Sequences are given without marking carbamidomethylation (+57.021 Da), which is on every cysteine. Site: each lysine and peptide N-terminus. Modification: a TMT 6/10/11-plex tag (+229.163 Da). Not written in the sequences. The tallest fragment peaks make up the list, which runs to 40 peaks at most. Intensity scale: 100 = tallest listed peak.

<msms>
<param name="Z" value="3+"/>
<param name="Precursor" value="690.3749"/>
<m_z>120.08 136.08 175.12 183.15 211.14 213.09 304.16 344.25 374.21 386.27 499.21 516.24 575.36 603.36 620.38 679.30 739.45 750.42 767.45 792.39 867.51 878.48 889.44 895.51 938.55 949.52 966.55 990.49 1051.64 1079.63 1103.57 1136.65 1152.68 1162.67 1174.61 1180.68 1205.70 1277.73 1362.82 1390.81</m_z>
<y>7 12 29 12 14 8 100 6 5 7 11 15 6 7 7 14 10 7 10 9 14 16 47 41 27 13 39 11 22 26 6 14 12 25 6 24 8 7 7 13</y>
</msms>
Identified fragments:
175.12: y1
304.16: y2
516.24: y4
679.30: y5
792.39: y6
889.44: y7
990.49: y8
1103.57: y9
1174.61: y10
386.27: b1
620.38: b3
767.45: b4
895.51: b5
966.55: b6
1079.63: b7
1180.68: b8
1277.73: b9
1390.81: b10
499.21: y4-NH3
603.36: b3-NH3
750.42: b4-NH3
878.48: b5-NH3
949.52: b6-NH3
1162.67: b8-H2O
739.45: a4
867.51: a5
938.55: a6
1051.64: a7
1152.68: a8
1362.82: a10
183.15: internal PL-CO
211.14: internal PL
213.09: internal PD
374.21: internal PLY
120.08: F immonium
136.08: Y immonium
Call: RPHFQALTPLYPDER
Match probability: 99%
PTMs: only the fixed ones; Formula: C92[13C]4H146N25[15N]O25; Mass error: -1.4 ppm; Backbone bonds with an ion: 12 of 14; Precursor neutral mass: 2068.103 Da; Residues the ladder does not order: P2-H3, P12-D13

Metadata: The material is from Staphylococcus aureus. Digestion of the proteins employed trypsin. MS used: Q Exactive.